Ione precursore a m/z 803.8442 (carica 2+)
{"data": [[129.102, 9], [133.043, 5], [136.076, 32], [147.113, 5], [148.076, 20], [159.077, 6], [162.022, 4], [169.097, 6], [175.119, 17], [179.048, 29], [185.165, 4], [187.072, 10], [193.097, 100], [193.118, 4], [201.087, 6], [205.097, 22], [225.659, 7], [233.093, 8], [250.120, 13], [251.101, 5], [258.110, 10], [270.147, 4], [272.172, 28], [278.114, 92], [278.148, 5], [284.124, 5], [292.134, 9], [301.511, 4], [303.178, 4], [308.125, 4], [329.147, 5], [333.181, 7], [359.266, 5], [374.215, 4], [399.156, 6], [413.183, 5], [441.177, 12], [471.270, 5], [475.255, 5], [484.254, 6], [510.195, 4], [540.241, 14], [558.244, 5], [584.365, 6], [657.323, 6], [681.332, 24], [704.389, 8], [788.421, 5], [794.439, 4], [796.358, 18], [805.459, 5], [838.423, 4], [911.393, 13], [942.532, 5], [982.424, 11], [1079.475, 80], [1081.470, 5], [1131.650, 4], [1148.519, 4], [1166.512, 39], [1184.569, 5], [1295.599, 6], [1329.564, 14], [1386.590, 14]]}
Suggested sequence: [+57.0215]-YGYSPADDSSFANR, 85%
Mods: carbamidomethylation on the N-terminus | Chemical formula: C69H95N19O26 | Precursor mass error: +2.7 ppm | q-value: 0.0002 | Source protein: L-lysine N6-monooxygenase MbtG (OGH68_30805, A0ABY6IHN3) | Species: Streptomyces peucetius | Neutral mass: 1605.674 Da | Order taken from the database: S9-N13
Fragment matches: y1 at 175.119, y6 at 681.332, y7 at 796.358, y8 at 911.393, y9 at 982.424, y10 at 1079.475, y10²⁺ at 540.241, y11 at 1166.512, y12 at 1329.564, y13 at 1386.590, b2 at 278.114, b3 at 441.177, b4-H2O at 510.195, a1 at 193.097, a2 at 250.120, a3 at 413.183, int AD-CO at 159.077, int PA at 169.097, int AD at 187.072, int YS-H2O at 233.093, int YS at 251.101, int PAD at 284.124, int GYS at 308.125, immonium Y at 136.076

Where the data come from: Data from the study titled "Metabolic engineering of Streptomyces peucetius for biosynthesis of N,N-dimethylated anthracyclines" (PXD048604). The biological source of the sample is Streptomyces peucetius subsp. caesius. The digest was prepared with trypsin. Instrument = Q Exactive HF; fragmentation = HCD.